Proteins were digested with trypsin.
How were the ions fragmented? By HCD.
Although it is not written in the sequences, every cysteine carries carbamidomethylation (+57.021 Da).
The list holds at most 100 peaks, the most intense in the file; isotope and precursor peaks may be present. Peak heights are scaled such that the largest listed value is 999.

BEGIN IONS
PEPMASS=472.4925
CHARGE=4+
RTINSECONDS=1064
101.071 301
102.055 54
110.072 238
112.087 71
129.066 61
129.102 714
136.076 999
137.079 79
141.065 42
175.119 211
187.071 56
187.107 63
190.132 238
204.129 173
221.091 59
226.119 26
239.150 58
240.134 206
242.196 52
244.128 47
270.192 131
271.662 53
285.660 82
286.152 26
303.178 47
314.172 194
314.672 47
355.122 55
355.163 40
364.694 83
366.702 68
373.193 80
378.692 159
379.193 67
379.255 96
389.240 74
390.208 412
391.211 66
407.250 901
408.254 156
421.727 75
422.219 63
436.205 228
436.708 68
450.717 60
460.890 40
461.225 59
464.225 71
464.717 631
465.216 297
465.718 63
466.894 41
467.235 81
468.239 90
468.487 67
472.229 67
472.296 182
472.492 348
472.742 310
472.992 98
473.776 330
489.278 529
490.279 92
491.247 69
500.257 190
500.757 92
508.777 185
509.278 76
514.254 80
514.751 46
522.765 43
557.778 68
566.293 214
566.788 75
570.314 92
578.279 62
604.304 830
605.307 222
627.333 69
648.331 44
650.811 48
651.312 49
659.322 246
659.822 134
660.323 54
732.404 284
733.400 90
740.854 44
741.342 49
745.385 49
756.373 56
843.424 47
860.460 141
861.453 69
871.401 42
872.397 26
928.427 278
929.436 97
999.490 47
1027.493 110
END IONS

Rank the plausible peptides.
RLHYGEN[Deamidated]GVQKDVSQR - 99%

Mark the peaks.
136.076 → immonium Y
407.250 → b3
604.304 → y5
464.717 → b8^2
489.278 → y4
390.208 → y3
472.492 → precursor^4
472.742 → precursor^4 isotope
101.071 → immonium Q
465.216 → b8^2 isotope
732.404 → y6
928.427 → b8
659.322 → y12^2
110.072 → immonium H
436.205 → b7^2
605.307 → y5 isotope
566.293 → y10^2
175.119 → y1
314.172 → b5^2
508.777 → y9^2
204.129 → b3^2
378.692 → b6^2
408.254 → b3 isotope
860.460 → y7
659.822 → y12^2 isotope
270.192 → b2
1027.493 → b9
472.992 → precursor^4 2nd isotope
929.436 → b8 isotope
379.255 → a3
570.314 → b4
490.279 → y4 isotope
733.400 → y6 isotope
468.239 → precursor-NH3^4
285.660 → b4^2
514.254 → b9^2
137.079 → immonium Y isotope
509.278 → y9^2 isotope
421.727 → y7-H2O^2
389.240 → b3-H2O
112.087 → immonium R-NH3
627.333 → b5
366.702 → y6^2
436.708 → b7^2 isotope
557.778 → y10-NH3^2
468.487 → precursor-NH3^4 isotope
379.193 → b6^2 isotope
391.211 → y3 isotope
422.219 → y7-NH3^2
187.107 → internal VS
465.718 → b8^2 2nd isotope
578.279 → b10^2
221.091 → internal YG
756.373 → b6
187.071 → internal GE
102.055 → immonium E
660.323 → y12^2 2nd isotope
242.196 → a2
651.312 → y12-NH3^2 isotope
650.811 → y12-NH3^2
244.128 → internal KD
303.178 → y2
314.672 → b5^2 isotope
843.424 → y7-NH3
514.751 → b9^2 isotope
740.854 → y13^2
871.401 → b7
466.894 → b12^3
872.397 → b7 isotope
286.152 → y2-NH3

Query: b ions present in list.
b2, b3, b4, b5, b6, b7, b8, b9, b10 and b12.

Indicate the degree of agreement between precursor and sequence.
The deviation from the calculated m/z of 472.4921 is +0.8 ppm.